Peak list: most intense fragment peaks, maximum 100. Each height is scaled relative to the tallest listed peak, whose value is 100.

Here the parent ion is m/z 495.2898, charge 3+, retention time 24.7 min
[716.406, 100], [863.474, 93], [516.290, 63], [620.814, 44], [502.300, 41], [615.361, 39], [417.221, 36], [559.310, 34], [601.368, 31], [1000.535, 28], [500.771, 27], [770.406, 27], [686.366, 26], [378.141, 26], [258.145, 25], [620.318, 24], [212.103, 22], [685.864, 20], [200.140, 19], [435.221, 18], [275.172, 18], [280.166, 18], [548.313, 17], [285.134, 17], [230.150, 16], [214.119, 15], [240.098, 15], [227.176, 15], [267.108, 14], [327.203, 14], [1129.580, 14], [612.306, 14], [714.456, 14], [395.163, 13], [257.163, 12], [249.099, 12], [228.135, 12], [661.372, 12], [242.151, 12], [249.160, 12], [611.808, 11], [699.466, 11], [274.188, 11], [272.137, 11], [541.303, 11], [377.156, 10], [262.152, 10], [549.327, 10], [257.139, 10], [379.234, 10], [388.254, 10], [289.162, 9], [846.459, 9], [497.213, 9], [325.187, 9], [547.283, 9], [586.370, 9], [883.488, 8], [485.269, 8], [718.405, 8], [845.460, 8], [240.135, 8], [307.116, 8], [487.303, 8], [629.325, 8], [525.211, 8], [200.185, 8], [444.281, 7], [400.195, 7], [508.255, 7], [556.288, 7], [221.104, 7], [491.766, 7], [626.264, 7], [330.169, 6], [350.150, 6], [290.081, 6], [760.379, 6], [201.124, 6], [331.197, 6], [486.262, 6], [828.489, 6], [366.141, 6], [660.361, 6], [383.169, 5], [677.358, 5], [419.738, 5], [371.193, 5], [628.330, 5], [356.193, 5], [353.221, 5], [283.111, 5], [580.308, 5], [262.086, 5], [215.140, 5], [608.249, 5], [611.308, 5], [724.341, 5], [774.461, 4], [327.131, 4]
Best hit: TKTLDPNLVNIQK
Est. probability: 0.99
PTMs: none
Chemical formula: C65H114N18O21
Monoisotopic mass: 1482.8406 Da
Mass error: +4.7 ppm
Explained intensity: 19%
Backbone bonds with an ion: 10 of 12
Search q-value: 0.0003
Precursor neutral mass: 1482.848 Da
Order not shown by the fragments: T1-K2, Q12-K13
Peak annotations: 230.150 is b2 | 257.163 is y2-H2O | 258.145 is y2-NH3 | 275.172 is y2 | 331.197 is b3 | 388.254 is y3 | 444.281 is b4 | 485.269 is y4-NH3 | 502.300 is y4 | 541.303 is b5-H2O | 559.310 is b5 | 601.368 is y5 | 714.456 is y6 | 770.406 is b7 | 828.489 is y7 | 883.488 is b8
Likely also present: LLQEHFTVVQNR (3+, m/z 495.27): 227.176 is b2 | 289.162 is y2 | 417.221 is y3 | 516.290 is y4 | 615.361 is y5 | 716.406 is y6 | 863.474 is y7 | 1000.535 is y8 | 1129.580 is y9

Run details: The material is from Galleria mellonella. Saliva diluted in Tris-Cl/NaCl/DTT/glycerol buffer; tryptic peptides separated on Easy-nLC 1000 with PepMap C18 (15 cm), 60 min gradient; Q Exactive HF, data-dependent top-15 HCD, positive mode; Sequest/Proteome Discoverer search. Recorded for this sample: material: saliva; time: larva; medium: beeswax. Protein digestion was performed with trypsin. Data acquired on Q Exactive HF.